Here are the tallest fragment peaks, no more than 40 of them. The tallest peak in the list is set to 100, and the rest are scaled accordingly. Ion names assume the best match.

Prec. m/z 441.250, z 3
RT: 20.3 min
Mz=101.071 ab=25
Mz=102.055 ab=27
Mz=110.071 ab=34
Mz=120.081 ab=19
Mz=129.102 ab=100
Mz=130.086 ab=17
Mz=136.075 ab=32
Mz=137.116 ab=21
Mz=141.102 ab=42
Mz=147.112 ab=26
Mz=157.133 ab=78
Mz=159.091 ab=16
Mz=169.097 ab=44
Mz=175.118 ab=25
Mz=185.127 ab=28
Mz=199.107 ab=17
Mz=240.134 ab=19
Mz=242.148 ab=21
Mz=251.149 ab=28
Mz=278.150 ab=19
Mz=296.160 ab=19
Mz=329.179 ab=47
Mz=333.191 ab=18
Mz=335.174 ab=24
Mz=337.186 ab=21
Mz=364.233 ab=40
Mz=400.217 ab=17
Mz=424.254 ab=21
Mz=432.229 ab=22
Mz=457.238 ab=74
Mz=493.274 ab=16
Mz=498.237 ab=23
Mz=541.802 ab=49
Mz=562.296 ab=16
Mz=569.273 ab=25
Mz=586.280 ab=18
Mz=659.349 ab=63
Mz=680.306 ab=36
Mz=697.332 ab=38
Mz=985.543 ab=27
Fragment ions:
m/z 129.102: y1-H2O
m/z 659.349: y5
m/z 541.802: y9++
m/z 169.097: b2
m/z 141.102: a2
m/z 985.543: y8
m/z 147.112: y1
m/z 101.071: Q immonium
m/z 424.254: internal PPTK
m/z 337.186: b4
m/z 278.150: internal PPT-H2O
m/z 240.134: b3
m/z 296.160: internal PPT
m/z 333.191: y2
m/z 130.086: y1-NH3
m/z 493.274: y8++
m/z 159.091: W immonium
m/z 562.296: y4
Assignment: PAAPPTKPTQWK (0.90)
Modifications: none
Formula: C62H96N16O16
Bond coverage: 7 of 11
Protein: Vasculin (GPBP1, Q86WP2)
Location: 215-226
Residues the ladder does not order: P1-A2, P5-K7, T9-Q10

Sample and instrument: The sample under study is from Homo sapiens. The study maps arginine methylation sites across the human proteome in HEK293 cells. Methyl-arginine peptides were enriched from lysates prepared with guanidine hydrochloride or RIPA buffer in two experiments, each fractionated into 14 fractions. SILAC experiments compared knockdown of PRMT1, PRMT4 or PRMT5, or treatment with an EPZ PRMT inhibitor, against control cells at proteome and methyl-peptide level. Sample conditions: strain: HEK293; material: cells; extract: total proteome; method: SILAC labelling; fraction: 04. The sample was digested using trypsin. Fragmentation method: HCD.